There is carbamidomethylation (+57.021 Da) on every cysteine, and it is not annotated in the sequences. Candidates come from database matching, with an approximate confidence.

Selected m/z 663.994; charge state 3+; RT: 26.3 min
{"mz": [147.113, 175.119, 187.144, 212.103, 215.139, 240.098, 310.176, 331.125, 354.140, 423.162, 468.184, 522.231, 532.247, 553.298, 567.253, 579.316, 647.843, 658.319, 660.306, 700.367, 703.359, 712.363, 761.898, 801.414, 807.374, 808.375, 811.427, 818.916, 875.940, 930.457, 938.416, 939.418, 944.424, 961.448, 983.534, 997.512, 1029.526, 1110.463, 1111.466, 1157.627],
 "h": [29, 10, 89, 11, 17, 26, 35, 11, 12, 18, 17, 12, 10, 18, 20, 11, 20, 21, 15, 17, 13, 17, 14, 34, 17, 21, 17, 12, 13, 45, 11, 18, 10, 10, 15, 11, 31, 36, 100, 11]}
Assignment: (-17.03)-QQNNVEHKVETFSGVYK, 99%
Calculated monoisotopic mass: 1988.9592 Da; Intensity explained: 51%; Bonds covered: 13 of 16; Source protein: Small ribosomal subunit protein eS7 (RPS7, P62081); Residues: 162-178; Species: Homo sapiens; Measured neutral mass: 1988.960 Da; Residues the ladder does not order: Q1-Q2, S13-V15
Assignments:
930.457 y8
310.176 y2
801.414 y7
1029.526 y9
147.113 y1
240.098 b2
658.319 precursor-17^3
647.843 y11^2
567.253 b5
553.298 y5
468.184 b4
712.363 y12^2
700.367 y6
761.898 y13^2
703.359 y12-18^2
875.940 y15^2
354.140 b3
818.916 y14^2
1157.627 y10
579.316 y10^2
212.103 a2
961.448 b8
944.424 b8-17

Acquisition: Derived from Homo sapiens. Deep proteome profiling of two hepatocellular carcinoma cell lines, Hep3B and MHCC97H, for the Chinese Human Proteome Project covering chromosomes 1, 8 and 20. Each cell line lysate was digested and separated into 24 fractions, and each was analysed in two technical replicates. Experimental condition: run type: fraction series; strain: Hep3B; material: cells; health: hepatocellular carcinoma; method: Q Exactive, data-dependent LC-MS/MS; fraction: fraction 3. Fragmentation technique: HCD.